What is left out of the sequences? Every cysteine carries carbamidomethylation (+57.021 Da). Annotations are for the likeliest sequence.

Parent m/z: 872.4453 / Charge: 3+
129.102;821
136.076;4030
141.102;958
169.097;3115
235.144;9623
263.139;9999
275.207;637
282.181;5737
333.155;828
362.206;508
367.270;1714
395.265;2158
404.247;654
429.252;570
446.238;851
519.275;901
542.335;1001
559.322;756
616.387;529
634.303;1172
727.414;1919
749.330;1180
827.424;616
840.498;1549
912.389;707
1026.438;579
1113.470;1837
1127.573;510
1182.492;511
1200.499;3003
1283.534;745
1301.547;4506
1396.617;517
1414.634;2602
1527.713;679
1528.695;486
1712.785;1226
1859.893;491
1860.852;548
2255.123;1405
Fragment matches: y1-H2O = 129.102 | imm. Y = 136.076 | int(PA-CO) = 141.102 | int(PA) = 169.097 | a2 = 235.144 | b2 = 263.139 | y2 = 275.207 | int(PAL) = 282.181 | int(FGQ) = 333.155 | b3 = 362.206 | int(PALI) = 395.265 | y3 = 404.247 | int(IFGQ) = 446.238 | y4 = 519.275 | int(PALIF) = 542.335 | y5 = 634.303 | y6 = 749.330 | y7 = 912.389 | y8 = 1026.438 | y9 = 1113.470 | y20++ = 1127.573 | y10-H2O = 1182.492 | y10 = 1200.499 | y11-H2O = 1283.534 | y11 = 1301.547 | y12-H2O = 1396.617 | y12 = 1414.634 | y13 = 1527.713 | y15 = 1712.785
Top hit: VYVPALIFGQLLTSSNYDDDEKK
Confidence: high
Modified residues: none
Elemental formula: C119H183N27O39
Monoisotopic mass: 2614.3166 Da
Share of listed intensity explained: 85%
Bond coverage: 15 of 22
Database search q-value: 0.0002
Precursor neutral mass: 2614.314 Da

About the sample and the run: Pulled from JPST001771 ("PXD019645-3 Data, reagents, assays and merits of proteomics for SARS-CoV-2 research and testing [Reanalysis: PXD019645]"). Peptides were generated by digestion with trypsin. The data come from Orbitrap Fusion Lumos.